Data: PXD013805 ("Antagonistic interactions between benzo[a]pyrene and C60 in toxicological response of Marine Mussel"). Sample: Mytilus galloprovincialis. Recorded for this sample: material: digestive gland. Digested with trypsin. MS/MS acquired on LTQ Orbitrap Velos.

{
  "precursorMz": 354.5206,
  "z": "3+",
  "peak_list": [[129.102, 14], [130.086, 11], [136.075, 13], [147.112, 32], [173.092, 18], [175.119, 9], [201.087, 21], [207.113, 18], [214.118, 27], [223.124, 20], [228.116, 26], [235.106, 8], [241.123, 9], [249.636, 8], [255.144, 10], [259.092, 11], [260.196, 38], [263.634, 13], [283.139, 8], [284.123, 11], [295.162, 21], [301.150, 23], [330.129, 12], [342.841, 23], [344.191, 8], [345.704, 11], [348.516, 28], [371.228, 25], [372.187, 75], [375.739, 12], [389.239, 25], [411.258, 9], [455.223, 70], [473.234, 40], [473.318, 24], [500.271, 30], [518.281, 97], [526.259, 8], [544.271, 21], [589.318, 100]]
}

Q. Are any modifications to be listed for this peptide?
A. No reportable modification.

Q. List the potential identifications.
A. KGDATAEEIK, 99%

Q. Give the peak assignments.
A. y1-H2O at 129.102, y1-NH3 at 130.086, y1 at 147.112, internal-AT at 173.092, internal-AE at 201.087, b5-H2O++ at 228.116, internal-EE at 259.092, y2 at 260.196, b6-H2O++ at 263.634, b3-H2O at 283.139, b3-NH3 at 284.123, y5++ at 295.162, b3 at 301.150, internal-AEE at 330.129, a4 at 344.191, precursor-H2O+++ at 348.516, y3-H2O at 371.228, b4 at 372.187, y3 at 389.239, b5-H2O at 455.223, b5 at 473.234, y4-H2O at 500.271, y4 at 518.281, b6-H2O at 526.259, b6 at 544.271, y5 at 589.318

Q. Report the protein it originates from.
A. 60S ribosomal protein L13 (MGAL_10B004683, A0A8B6C827), residues 136 to 145.

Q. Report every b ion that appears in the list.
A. b3, b4, b5 and b6.